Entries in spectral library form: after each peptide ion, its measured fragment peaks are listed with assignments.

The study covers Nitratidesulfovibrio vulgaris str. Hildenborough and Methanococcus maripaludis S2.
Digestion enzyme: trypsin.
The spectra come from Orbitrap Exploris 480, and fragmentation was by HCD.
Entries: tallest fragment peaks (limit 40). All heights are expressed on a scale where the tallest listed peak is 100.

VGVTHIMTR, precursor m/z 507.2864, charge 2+
110.072;14.4% [imm H] 129.103;27.6% [a(2)] 147.113;5.7% 157.098;20.4% [b(2)] 175.120;21.5% [y(1)]
186.124;22.9% 201.124;7.4% [internal VT] 211.145;6.7% 239.115;15.6% [internal TH] 256.167;13.1% [b(3)]
258.145;8.2% [internal GVT] 276.169;8.8% [y(2)] 329.180;58.4% [y(5)^2] 352.201;6.5% [internal THI] 357.215;7.4% [b(4)]
370.699;7.5% [y(6)-18^2] 379.704;82.4% [y(6)^2] 395.205;5.3% [internal GVTH] 401.210;27.7% 407.208;48.4% [y(3)]
429.238;26.0% [y(7)^2] 448.744;13.2% [y(8)-18^2] 457.749;99.9% [y(8)^2] 466.277;10.4% [a(5)] 476.263;7.7% [b(5)-18]
494.273;11.8% [b(5)] 498.273;32.9% [precursor-18^2] 520.293;87.9% [y(4)] 557.307;13.2% 575.318;8.9%
607.359;9.1% [b(6)] 657.353;92.2% [y(5)] 704.362;7.7% 740.379;5.0% 758.401;100.0% [y(6)]
785.444;5.7% 801.415;47.1% 814.446;9.4% 857.468;16.1% [y(7)] 914.492;35.0% [y(8)]
Reliability: 99%

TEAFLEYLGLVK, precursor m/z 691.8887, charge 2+
102.056;6.7% [imm E] 110.072;6.8% 120.081;32.9% [imm F] 129.103;18.3% [y(1)-18] 136.076;7.7% [imm Y]
140.071;7.0% 147.113;9.3% [y(1)] 168.067;5.7% 185.093;6.9% 191.119;8.8% [internal AF-28]
203.104;71.2% [a(2)] 219.114;7.1% [internal AF] 231.099;100.0% [b(2)] 233.167;5.8% 243.136;5.7% [internal LE]
246.183;8.2% [y(2)] 274.190;8.3% 284.127;5.8% [b(3)-18] 288.204;7.2% 302.136;64.0% [b(3)]
416.288;26.9% [y(4)] 421.211;11.5% [a(4)] 449.203;10.8% [b(4)] 529.376;17.0% [y(5)] 576.306;6.0%
585.337;8.1% 642.399;6.1% 689.390;5.9% 772.455;6.0% 777.477;7.8%
794.415;5.5% 803.470;5.7% [y(7)-18] 821.482;62.7% [y(7)] 867.464;8.5% 924.543;10.7%
934.566;68.4% [y(8)] 994.486;6.1% 1053.584;5.3% 1081.634;51.1% [y(9)] 1152.672;66.8% [y(10)]
Reliability: 99%

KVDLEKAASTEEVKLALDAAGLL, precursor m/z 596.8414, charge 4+
129.102;33.9% 132.102;100.0% [y(1)] 143.118;18.4% [internal GL-28] 171.113;12.0% [internal GL] 183.149;13.5%
211.145;11.9% [b(2)-17] 245.187;17.4% [y(2)] 300.156;13.6% [internal ALD] 560.003;90.8% 629.358;9.9%
647.691;47.1% [b(18)^3] 651.334;15.4% [b(12)^2] 656.362;9.9% 662.037;12.3% 665.366;12.0%
671.370;38.2% [b(19)^3] 685.906;9.5% 690.378;10.5% 695.054;9.5% [b(20)^3] 700.869;23.1% [b(13)^2]
708.052;10.3% 709.380;9.8% 714.054;11.3% [b(21)^3] 714.398;12.5% 740.435;9.6%
790.974;56.7% 793.430;12.4% 821.462;11.2% [b(15)^2] 839.500;9.6% 849.972;10.7%
855.489;10.4% [b(8)] 856.978;12.9% [b(16)^2] 885.492;10.9% 885.989;13.6% 942.526;10.6% [b(9)]
971.033;15.3% [b(18)^2] 1006.551;20.0% [b(19)^2] 1070.589;34.6% [b(21)^2] 1144.635;9.7% 1400.732;12.2% [b(13)]
Reliability: 99%

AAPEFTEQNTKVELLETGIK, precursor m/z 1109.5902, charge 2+
123.336;3.8% 123.349;4.9% 147.113;5.1% [y(1)] 227.103;14.1% [internal PE] 317.219;8.4% [y(3)]
369.179;4.8% [b(4)] 374.172;10.6% [internal PEF] 418.268;19.0% [y(4)] 457.208;3.7% 475.219;5.5% [internal PEFT]
516.247;5.5% [b(5)] 547.310;12.4% [y(5)] 604.265;5.1% [internal PEFTE] 617.300;3.4% [b(6)] 660.393;7.8% [y(6)]
732.321;4.0% [internal PEFTEQ] 746.339;3.7% [b(7)] 773.478;7.7% [y(7)] 851.968;6.9% [y(15)^2] 874.398;3.2% [b(8)]
902.523;11.6% [y(8)] 925.503;11.1% [y(16)^2] 926.004;14.5% [y(16)^2 M+1] 1001.590;10.0% [y(9)] 1029.552;8.0% [y(18)-18^2]
1030.044;16.4% [y(18)-17^2] 1038.556;71.8% [y(18)^2] 1039.050;100.0% [y(18)^2 M+1] 1039.538;32.6% 1074.074;4.9% [y(19)^2]
1100.598;8.0% 1101.082;19.5% [precursor-17^2] 1129.684;5.6% [y(10)] 1230.737;7.3% [y(11)] 1316.651;4.0% [b(12)]
1344.776;11.0% [y(12)] 1472.844;7.6% [y(13)] 1601.873;5.8% [y(14)] 1702.941;6.2% [y(15)] 1703.914;5.4%
Reliability: 99%